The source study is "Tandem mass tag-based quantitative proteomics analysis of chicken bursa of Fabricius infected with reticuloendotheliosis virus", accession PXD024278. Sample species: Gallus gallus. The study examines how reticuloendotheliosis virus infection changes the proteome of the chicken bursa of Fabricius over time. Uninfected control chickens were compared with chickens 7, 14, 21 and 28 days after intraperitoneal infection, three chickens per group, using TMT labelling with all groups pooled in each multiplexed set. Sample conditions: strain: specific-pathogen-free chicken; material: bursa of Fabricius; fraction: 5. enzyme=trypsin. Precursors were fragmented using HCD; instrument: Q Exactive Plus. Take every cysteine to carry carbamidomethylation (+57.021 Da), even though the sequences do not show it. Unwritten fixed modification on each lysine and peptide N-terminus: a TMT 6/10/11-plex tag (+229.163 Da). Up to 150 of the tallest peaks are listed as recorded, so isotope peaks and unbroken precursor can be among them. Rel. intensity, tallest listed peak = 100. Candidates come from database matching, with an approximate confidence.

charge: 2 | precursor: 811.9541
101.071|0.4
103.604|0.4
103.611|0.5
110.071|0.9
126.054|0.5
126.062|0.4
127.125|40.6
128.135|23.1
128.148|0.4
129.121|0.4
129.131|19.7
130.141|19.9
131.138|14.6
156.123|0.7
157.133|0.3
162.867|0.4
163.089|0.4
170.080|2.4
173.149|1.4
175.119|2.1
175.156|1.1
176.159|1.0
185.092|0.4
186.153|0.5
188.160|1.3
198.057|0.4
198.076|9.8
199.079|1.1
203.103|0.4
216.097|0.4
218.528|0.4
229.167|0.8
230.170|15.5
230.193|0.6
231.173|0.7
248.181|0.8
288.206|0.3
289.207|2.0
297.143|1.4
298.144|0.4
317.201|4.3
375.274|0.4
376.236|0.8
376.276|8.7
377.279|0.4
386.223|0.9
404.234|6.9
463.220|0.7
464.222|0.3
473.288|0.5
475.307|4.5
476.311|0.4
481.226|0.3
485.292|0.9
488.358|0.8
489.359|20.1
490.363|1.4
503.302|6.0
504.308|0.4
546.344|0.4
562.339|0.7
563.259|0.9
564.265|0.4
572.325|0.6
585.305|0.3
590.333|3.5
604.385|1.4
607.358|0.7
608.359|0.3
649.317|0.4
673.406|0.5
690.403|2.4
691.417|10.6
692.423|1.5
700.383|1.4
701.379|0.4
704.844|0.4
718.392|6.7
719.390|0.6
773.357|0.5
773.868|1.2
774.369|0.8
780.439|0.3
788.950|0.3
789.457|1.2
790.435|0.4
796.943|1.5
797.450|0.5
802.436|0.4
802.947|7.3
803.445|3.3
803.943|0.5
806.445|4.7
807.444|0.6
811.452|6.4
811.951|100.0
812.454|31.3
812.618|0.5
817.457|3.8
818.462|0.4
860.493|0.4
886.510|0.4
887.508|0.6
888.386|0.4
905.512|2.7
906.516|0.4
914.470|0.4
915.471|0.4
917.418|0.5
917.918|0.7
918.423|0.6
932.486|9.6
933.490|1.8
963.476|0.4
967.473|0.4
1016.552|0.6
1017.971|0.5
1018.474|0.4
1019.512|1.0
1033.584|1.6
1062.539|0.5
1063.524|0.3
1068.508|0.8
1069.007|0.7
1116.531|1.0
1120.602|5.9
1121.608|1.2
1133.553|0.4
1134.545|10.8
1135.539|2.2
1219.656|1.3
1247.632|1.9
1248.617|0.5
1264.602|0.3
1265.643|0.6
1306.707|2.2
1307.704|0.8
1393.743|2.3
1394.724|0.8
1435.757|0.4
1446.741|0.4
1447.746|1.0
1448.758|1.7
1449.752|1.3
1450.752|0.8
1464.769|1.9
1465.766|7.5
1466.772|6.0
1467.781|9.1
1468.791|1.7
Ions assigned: 376.276 is y1; 489.359 is y2; 604.385 is y3; 691.417 is y4; 806.445 is y5; 905.512 is y6; 1120.602 is y8; 1306.707 is y10; 317.201 is b1; 404.234 is b2; 503.302 is b3; 590.333 is b4; 718.392 is b5; 817.457 is b6; 932.486 is b7; 1019.512 is b8; 1134.545 is b9; 1247.632 is b10; 673.406 is y4-H2O; 887.508 is y6-H2O; 1016.552 is y7-NH3; 386.223 is b2-H2O; 485.292 is b3-H2O; 572.325 is b4-H2O; 700.383 is b5-H2O; 914.470 is b7-H2O; 1116.531 is b9-H2O; 289.207 is a1; 376.236 is a2; 475.307 is a3; 562.339 is a4; 802.947 is prec-H2O++; 811.951 is prec++; 216.097 is internal SQ; 101.071 is Imm-Q; 230.170 is tag ion; 127.125 is tag reporter; 128.135 is tag reporter; 129.131 is tag reporter; 130.141 is tag reporter; 131.138 is tag reporter; 231.173 is tag ion isotope; 377.279 is y1 isotope; 476.311 is a3 isotope; 490.363 is y2 isotope; 504.308 is b3 isotope; 692.423 is y4 isotope; 719.390 is b5 isotope; 803.445 is prec-H2O++ isotope; 803.943 is prec-H2O++ 2nd isotope; 807.444 is y5 isotope; 812.454 is prec++ isotope; 818.462 is b6 isotope; 906.516 is y6 isotope; 915.471 is b7-H2O isotope; 933.490 is b7 isotope; 1121.608 is y8 isotope; 1135.539 is b9 isotope; 1307.704 is y10 isotope
Interpretation: SSVSQVDSDLK (near certain)
Elemental formula: C63[13C]8H121N15[15N]2O25
Mass error: +0.5 ppm
Matched intensity: 80%
Bond coverage: 10 of 10
Source protein: Cytoskeleton associated protein 4 (A0A8V0YFA7)
Species: Gallus gallus
Order not fixed by the main ion series: none